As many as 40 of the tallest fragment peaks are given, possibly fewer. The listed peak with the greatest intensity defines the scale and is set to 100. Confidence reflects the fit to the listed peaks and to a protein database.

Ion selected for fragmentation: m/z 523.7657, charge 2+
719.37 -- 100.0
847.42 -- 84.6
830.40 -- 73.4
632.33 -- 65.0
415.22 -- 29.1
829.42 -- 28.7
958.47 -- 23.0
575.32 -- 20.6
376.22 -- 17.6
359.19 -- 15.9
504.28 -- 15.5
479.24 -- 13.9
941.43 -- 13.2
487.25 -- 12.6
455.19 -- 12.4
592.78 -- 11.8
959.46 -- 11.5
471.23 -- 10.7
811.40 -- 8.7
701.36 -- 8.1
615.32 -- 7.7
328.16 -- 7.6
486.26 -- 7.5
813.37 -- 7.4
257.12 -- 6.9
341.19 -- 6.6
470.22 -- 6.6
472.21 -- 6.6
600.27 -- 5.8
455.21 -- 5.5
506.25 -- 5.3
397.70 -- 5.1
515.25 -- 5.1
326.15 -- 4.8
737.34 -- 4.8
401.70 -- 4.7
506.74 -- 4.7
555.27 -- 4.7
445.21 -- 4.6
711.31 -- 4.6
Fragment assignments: 376.22 = y3+ +QTK, 504.28 = y4+ +Q, 575.32 = y5+ +A, 632.33 = y6+ +G, 719.37 = y7+ +S, 847.42 = y8+ +Q, 328.16 = b3+ +AQQ, 472.21 = b5+ +SG, 359.19 = y3-NH3+, 486.26 = y4-H2O+, 487.25 = y4-NH3+, 615.32 = y6-NH3+, 701.36 = y7-H2O+, 829.42 = y8-H2O+, 830.40 = y8-NH3+, 415.22 = y8-H2O++, 958.47 = y9-NH3+, 479.24 = y9-H2O++, 455.19 = b5-NH3+, 515.25 = prec-NH3++, 257.12 = internal QQ
What it could be:
  AQQSGAQQTK - 0.99
Modified residues: none; Molecular formula: C41H71N15O17; Theoretical neutral mass: 1045.5152 Da; Matched intensity: 81%; Bond coverage: 6 of 9; Precursor neutral mass: 1045.517 Da; Peptide ends: one end was not made by the enzyme

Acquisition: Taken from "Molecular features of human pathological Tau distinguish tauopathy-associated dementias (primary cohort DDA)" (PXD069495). Material from Homo sapiens was analysed. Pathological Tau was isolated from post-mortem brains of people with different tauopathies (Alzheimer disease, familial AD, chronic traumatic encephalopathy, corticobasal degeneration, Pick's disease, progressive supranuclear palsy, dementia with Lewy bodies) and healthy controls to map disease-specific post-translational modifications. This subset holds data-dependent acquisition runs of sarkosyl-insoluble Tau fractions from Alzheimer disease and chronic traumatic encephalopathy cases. Enzyme used for proteolysis: trypsin. Instrument of acquisition: timsTOF Pro.